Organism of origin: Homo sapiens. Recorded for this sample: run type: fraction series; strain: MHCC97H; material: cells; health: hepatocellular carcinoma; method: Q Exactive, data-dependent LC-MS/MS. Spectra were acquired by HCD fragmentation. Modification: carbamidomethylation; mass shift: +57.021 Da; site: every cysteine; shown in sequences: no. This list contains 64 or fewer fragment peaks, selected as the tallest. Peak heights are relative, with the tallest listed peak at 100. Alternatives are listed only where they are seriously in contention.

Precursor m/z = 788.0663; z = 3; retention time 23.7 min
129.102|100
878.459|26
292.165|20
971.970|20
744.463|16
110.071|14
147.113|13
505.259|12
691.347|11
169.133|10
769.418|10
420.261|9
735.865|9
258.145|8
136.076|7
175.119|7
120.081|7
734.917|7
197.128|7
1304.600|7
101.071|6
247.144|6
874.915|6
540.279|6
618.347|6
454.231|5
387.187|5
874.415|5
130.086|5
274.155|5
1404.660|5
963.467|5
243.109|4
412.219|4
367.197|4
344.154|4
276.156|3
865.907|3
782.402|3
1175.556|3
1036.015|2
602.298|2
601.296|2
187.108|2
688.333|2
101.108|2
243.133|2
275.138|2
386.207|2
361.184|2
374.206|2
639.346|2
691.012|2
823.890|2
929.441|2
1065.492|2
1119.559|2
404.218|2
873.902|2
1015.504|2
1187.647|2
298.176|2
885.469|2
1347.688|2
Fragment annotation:
129.102 y1-H2O
878.459 y7
292.165 b2
971.970 y16^2
110.071 immonium H
147.113 y1
505.259 y4
169.133 internal-PV-CO
420.261 b3
258.145 y2-H2O
136.076 immonium Y
197.128 internal-PV
1304.600 y10
101.071 immonium Q
540.279 internal-PVTNQ
618.347 y5
387.187 y3-NH3
130.086 y1-NH3
274.155 b2-H2O
963.467 y16-NH3^2
243.109 internal-NQ
412.219 internal-PVTN
344.154 internal-TNQ
276.156 y2
782.402 precursor-NH3^3
1175.556 y9
1036.015 y17^2
101.108 a1
275.138 b2-NH3
386.207 y3-H2O
374.206 internal-PYL
639.346 internal-PVTNQV
691.012 y17^3
404.218 y3
873.902 y14^2
1015.504 y8
1187.647 b10
298.176 internal-PVT
1347.688 b11
Proposed peptide: KYKPVTNQVECHPYLTQEK
Confidence: near certain, 99%
Could also be: none found
Modifications: only the fixed ones
Elemental formula: C105H164N28O32S
Precursor mass error: -0.7 ppm
Backbone bonds with an ion: 12 of 18
Precursor neutral mass: 2361.177 Da
Stretches of unproven order: K1-Y2, P4-V5, T6-V9, P13-Y14